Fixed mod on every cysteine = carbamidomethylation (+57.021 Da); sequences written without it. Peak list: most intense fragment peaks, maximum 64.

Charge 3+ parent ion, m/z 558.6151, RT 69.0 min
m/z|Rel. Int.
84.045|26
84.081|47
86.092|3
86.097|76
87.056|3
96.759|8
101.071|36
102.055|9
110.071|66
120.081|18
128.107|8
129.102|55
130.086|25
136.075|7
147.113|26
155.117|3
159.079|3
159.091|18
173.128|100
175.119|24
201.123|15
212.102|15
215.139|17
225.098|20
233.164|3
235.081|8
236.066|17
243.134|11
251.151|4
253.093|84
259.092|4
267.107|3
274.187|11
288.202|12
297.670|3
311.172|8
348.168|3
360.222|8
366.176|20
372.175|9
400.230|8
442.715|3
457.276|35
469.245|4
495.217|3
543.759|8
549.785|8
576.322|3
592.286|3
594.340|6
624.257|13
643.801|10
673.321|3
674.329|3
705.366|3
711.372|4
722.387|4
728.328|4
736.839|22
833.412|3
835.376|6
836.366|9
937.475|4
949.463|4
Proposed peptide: DHLEEISQQHPNVK (secure, 99%)
Formula: C71H112N22O25 | Protein: NADH-cytochrome b5 reductase (TRIADDRAFT_52127, B3RLU5) | Order taken from the database: D1-H2, S7-Q8, N12-V13
Annotated peaks:
- imm(E-H2O), 84.045
- imm(K-NH3), 84.081
- imm(L/I), 86.097
- imm(N), 87.056
- imm(Q), 101.071
- imm(E), 102.055
- imm(H), 110.071
- y_1-H2O, 129.102
- y_1-NH3, 130.086
- y_1, 147.113
- int IS-CO, 173.128
- int IS, 201.123
- int PN, 212.102
- int LE-CO, 215.139
- a_2, 225.098
- b_2-H2O, 235.081
- int LE, 243.134
- int HL, 251.151
- b_2, 253.093
- int EE, 259.092
- y_5(2+), 297.670
- int PNV, 311.172
- b_3-H2O, 348.168
- y_3, 360.222
- b_3, 366.176
- int LEE, 372.175
- y_4, 457.276
- y_8(2+), 469.245
- b_4, 495.217
- y_5, 594.340
- b_5, 624.257
- y_6-NH3, 705.366
- y_12(2+), 711.372
- y_6, 722.387
- y_7-NH3, 833.412
- y_8, 937.475

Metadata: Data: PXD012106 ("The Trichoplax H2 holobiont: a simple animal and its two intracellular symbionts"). The biological source of the sample is Trichoplax sp. H2. Recorded for this sample: material: whole animals. Peptides were produced with trypsin as the protease. Which instrument and fragmentation? Q Exactive and HCD.